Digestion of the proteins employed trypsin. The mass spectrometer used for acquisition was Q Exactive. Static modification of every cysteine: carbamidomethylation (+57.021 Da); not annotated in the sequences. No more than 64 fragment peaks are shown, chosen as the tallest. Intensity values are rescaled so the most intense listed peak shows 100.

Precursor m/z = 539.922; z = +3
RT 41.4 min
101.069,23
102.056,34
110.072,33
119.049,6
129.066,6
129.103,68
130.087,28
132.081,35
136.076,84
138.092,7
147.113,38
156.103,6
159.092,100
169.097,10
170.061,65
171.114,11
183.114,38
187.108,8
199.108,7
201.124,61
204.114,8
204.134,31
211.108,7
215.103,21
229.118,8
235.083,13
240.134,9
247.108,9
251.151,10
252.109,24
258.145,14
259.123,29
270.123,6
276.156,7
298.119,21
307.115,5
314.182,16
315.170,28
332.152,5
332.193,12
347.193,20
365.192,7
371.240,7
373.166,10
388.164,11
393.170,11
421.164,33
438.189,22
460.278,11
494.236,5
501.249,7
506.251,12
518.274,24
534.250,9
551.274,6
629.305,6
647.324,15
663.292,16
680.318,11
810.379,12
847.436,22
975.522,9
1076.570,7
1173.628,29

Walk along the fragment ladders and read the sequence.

The precursor ion (m/z 539.922, charge 3+) has a neutral mass of 1616.744 Da.

The y series goes from the C-terminus, and its starting value is water plus a proton (19.018):
y1 147.113: +128.095 = K
y2 204.134: +57.021 = G
y3 332.193: +128.059 = Q
y4 518.274: +186.081 = W
y5 647.324: +129.050 = E
y6 810.379: +163.055 = Y
Step from the final y ion to the whole peptide (MH+): 807.37 = an open gap

The b ladder begins at 1.007 (a proton) and is read from the N-terminus:
b 438.189: +437.182 = an open gap
b 551.274: +113.085 = L/I
b 680.318: +129.044 = E

Across the two ladders, b 680.318 to the complement of y 810.379: 128.06 = Q

So far the sequence reads (437.182 Da)LEQYEWQGK, with masses in place of the unread parts. Read L as L or I.

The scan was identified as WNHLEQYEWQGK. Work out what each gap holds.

437.182: WNH, 437.181 by calculation
Peptide mass: 1616.737 Da (calculated).

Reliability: almost certain
Fragment annotation: y1 147.113, y2 204.134, y3 332.193, y4 518.274, y5 647.324, y6 810.379, y8++ 534.250, b3 438.189, b4 551.274, b5 680.318, y1-H2O 129.103, y1-NH3 130.087, y2-NH3 187.108, y3-H2O 314.182, y3-NH3 315.170, y4-NH3 501.249, y5-H2O 629.305, b3-NH3 421.164, b5-NH3 663.292, b5-NH3++ 332.152, int. HL 251.151, int. NH 252.109, int. NHL 365.192, int. NHLE 494.236, immonium E 102.056, immonium H 110.072, immonium Y 136.076, immonium W 159.092
Probable co-eluting peptide: EVVDPTKCNLLAEK [z=3] - b2 229.118, y2 276.156, y3 347.193, y4 460.278, y7 847.436, y10 1173.628